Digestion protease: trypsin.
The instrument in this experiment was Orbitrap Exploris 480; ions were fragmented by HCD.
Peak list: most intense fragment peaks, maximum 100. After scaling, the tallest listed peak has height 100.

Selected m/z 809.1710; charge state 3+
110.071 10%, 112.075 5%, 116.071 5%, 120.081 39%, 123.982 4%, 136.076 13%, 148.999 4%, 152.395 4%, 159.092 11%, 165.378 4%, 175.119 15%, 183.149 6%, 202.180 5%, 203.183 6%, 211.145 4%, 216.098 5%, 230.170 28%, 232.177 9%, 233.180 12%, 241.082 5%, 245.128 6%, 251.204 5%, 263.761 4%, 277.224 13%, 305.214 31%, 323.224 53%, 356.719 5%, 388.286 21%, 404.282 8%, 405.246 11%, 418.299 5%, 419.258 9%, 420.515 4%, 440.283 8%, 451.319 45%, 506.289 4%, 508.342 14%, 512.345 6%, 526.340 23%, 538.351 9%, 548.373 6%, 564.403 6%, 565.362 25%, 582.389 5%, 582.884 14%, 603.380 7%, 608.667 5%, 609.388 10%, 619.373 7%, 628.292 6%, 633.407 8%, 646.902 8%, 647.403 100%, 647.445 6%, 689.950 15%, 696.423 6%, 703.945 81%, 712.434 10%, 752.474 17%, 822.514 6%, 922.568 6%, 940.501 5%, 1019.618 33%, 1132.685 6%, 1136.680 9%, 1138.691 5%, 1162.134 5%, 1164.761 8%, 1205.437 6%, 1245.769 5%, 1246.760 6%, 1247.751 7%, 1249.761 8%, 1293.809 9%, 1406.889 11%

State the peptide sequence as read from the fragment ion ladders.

The precursor ion at m/z 809.1710 carries charge 3+, so its neutral mass is 2424.491 Da.

Reading the y ions from the C-terminus, with water plus a proton (19.018) as the start:
y1 451.319: +432.301 = K(+304.21)
y2 508.342: +57.023 = G
y3 565.362: +57.020 = G
y4 712.434: +147.072 = F
y6 922.568: +210.134 = a gap that fits L/I + P (order open)
y7 1019.618: +97.050 = P
From the last y ion to the whole peptide (MH+): 1405.88 = an unread stretch

b series from the N-terminal end, starting value H+ (1.007):
b1 419.258: +418.251 = N with the terminal +304.21
b2 506.289: +87.031 = S
b3 619.373: +113.084 = L/I
b5 1164.761: +545.388 = a gap that fits K(+304.21) + L/I (order open)
b6 1293.809: +129.048 = E
b7 1406.889: +113.080 = L/I

Result: [+304.2071]-NSL[gap 545.388]ELP[gap 210.134]FGGK[+304.2071], incomplete where a mass is shown. Any L could be I.

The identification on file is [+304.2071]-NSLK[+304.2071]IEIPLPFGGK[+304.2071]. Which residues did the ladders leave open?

Gap 545.388 -> K[+304.2071]I (545.386)
Gap 210.134 -> LP (210.137)
Total: 2424.493 Da calculated, 2424.491 Da from the precursor.

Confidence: 0.99
Annotation: 120.081: imm. F | 183.149: int(IP-CO) | 211.145: int(IP) | 245.128: int(PF) | 305.214: intact tag | 356.719: y4(2+) | 405.246: y5(2+) | 419.258: b1 | 451.319: y1 | 506.289: b2 | 508.342: y2 | 526.340: b4(2+) | 565.362: y3 | 582.884: b5(2+) | 619.373: b3 | 647.403: b6(2+) | 703.945: b7(2+) | 712.434: y4 | 752.474: b8(2+) | 922.568: y6 | 1019.618: y7 | 1164.761: b5 | 1293.809: b6 | 1406.889: b7